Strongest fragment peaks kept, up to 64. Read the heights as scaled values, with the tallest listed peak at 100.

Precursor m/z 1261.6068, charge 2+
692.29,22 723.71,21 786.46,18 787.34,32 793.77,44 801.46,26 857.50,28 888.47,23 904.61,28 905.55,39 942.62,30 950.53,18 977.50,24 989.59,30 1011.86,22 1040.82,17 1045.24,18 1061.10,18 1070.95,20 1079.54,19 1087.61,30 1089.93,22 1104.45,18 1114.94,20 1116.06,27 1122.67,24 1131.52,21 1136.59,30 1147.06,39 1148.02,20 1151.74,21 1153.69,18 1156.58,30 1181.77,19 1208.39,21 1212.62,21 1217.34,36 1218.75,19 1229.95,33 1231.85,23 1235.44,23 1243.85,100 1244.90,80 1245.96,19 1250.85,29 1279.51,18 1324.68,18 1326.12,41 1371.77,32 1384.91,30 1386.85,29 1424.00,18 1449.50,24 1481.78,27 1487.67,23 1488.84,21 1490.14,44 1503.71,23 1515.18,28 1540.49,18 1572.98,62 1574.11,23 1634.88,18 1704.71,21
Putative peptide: IDVGDGFFVHWLM[Oxidation]GMPITDAER (0.80); or IDVGDGFFVHWLMGM[Oxidation]PITDAER (0.10)
Species: Cutibacterium granulosum
Observed mass: 2521.199 Da
Fragment matches (top candidate): 801.46 = y7, 989.59 = y9 +GM, 1136.59 = y10 +M[Oxidation], 1572.98 = y13 +HWL, 950.53 = b9, 1087.61 = b10 +H, 1386.85 = b12 +WL, 1574.11 = y13 M+1

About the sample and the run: Sample organism: Cutibacterium granulosum DSM 20700. Cleaved with trypsin. Fragment spectra were generated by CID and measured on Orbitrap Fusion Lumos. Fragment tolerance: 0.5 m/z.